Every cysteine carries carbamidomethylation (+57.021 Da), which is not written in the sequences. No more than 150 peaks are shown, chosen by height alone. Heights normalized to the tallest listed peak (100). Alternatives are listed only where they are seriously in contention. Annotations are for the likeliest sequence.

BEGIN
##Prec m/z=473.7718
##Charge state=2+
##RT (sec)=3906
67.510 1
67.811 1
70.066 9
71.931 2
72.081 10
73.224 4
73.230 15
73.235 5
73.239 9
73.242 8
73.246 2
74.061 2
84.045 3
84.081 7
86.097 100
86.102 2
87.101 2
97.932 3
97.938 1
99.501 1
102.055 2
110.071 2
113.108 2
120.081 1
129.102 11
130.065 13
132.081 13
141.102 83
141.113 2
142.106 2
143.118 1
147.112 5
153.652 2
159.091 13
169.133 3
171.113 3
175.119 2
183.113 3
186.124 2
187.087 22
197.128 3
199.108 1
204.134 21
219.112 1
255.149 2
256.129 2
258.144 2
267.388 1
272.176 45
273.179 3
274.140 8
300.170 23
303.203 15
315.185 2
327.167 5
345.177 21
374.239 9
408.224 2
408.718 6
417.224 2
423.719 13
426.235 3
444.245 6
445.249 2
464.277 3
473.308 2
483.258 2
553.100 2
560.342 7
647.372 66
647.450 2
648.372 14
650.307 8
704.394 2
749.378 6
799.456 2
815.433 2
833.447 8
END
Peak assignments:
147.112: y1
204.134: y2
303.203: y3
374.239: y4
560.342: y6
647.372: y7
833.447: y8
417.224: y8(2+)
300.170: b2
129.102: y1-H2O
186.124: y2-H2O
315.185: y7-H2O(2+)
815.433: y8-H2O
408.224: y8-H2O(2+)
408.718: y8-NH3(2+)
272.176: a2
143.118: internal VA-CO
171.113: internal VA
256.129: internal SSV-H2O
258.144: internal SVA
274.140: internal SSV
345.177: internal SSVA
72.081: imm. V
84.081: imm. K-NH3
86.097: imm. L/I
159.091: imm. W
87.101: imm. L/I 13C
273.179: a2 13C
648.372: y7 13C
Candidates, best first:
1. LWSSVAVGK: 99%
PTMs: none
Formula: C44H71N11O12
Calculated mass: 945.5284 Da
Intensity explained: 59%
Bonds covered: 7 of 8
Protein: RING-type E3 ubiquitin transferase (NEMVEDRAFT_v1g244505, A7SDG7)
Protein positions: 291-299
Organism: Nematostella vectensis
Neutral mass: 945.529 Da
Residues the ladder does not order: S4-V5

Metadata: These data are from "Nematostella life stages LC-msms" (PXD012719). Sample species: Nematostella vectensis. The enzyme used for digestion was trypsin. The instrument in this experiment was Q Exactive; ions were fragmented by HCD.